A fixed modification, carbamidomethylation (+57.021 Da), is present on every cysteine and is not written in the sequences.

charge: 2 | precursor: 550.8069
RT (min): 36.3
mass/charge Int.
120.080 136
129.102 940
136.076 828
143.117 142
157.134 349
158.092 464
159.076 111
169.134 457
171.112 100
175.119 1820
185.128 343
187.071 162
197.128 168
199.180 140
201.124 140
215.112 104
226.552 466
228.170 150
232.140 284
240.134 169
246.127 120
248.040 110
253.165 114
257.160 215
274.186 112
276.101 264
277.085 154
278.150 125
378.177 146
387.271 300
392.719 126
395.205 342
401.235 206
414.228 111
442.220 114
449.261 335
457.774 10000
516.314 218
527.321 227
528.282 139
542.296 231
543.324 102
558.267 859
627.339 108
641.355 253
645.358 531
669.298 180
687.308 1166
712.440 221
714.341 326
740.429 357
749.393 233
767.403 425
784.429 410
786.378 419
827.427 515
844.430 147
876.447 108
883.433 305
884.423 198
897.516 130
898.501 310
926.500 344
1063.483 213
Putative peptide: ADIREELVR
Confidence in the match: 99%
Modifications: none; Chemical formula: C46H81N15O16; Theoretical neutral mass: 1099.5986 Da; Precursor error: +0.6 ppm; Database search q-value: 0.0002; Protein: Uncharacterized stress-induced protein (Ferpe_1961, H9UER6); Organism: Fervidobacterium pennivorans; Neutral mass: 1099.599 Da
Peak assignments: 457.774 is y(7)^2; 175.119 is y(1); 645.358 is y(5); 827.427 is b(7); 158.092 is y(1)-17; 784.429 is y(6)-17; 926.500 is b(8); 449.261 is y(7)-17^2; 714.341 is b(6); 898.501 is a(8); 387.271 is y(3); 542.296 is p-17^2; 516.314 is y(4); 257.160 is y(2)-17; 401.235 is y(6)^2; 187.071 is b(2); 897.516 is y(7)-17; 392.719 is y(6)-17^2; 274.186 is y(2); 159.076 is a(2); 627.339 is y(5)-18

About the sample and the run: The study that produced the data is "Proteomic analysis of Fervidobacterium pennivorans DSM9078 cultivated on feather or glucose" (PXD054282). The sample originates from Fervidobacterium pennivorans DSM 9078. Digestion of the proteins employed trypsin. Instrument | Orbitrap Exploris 480.